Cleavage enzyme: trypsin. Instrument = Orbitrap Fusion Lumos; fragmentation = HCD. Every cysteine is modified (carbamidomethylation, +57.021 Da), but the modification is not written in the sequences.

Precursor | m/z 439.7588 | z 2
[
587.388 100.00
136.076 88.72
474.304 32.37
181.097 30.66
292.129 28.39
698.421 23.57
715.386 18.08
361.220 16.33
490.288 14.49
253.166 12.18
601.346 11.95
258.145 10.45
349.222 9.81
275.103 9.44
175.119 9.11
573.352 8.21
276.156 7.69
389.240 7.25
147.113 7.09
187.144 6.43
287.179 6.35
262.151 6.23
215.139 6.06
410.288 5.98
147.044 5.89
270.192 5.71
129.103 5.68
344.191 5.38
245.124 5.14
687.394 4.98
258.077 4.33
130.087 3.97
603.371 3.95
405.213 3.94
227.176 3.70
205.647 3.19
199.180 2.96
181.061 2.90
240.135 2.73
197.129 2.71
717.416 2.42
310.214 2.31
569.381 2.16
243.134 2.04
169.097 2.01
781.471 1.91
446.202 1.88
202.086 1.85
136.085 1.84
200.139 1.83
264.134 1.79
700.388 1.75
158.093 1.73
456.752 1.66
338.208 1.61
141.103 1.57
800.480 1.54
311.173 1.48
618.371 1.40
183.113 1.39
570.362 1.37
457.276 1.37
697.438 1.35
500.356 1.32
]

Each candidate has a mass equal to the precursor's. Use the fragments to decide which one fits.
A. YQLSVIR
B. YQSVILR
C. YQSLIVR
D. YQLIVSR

D
Totals of matched b and y ions: 5 for A, 4 for B, 4 for C and 7 for D.

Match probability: 99%
Fragment annotation: 587.388 -> y5 | 136.076 -> Y immonium | 474.304 -> y4 | 292.129 -> b2 | 698.421 -> y6-NH3 | 361.220 -> y3 | 349.222 -> y6-H2O++ | 275.103 -> b2-NH3 | 175.119 -> y1 | 262.151 -> y2 | 344.191 -> y3-NH3 | 245.124 -> y2-NH3 | 405.213 -> b3 | 227.176 -> int(LI) | 199.180 -> int(LI-CO) | 569.381 -> y5-H2O | 264.134 -> a2 | 158.093 -> y1-NH3 | 570.362 -> y5-NH3 | 457.276 -> y4-NH3 | 697.438 -> y6-H2O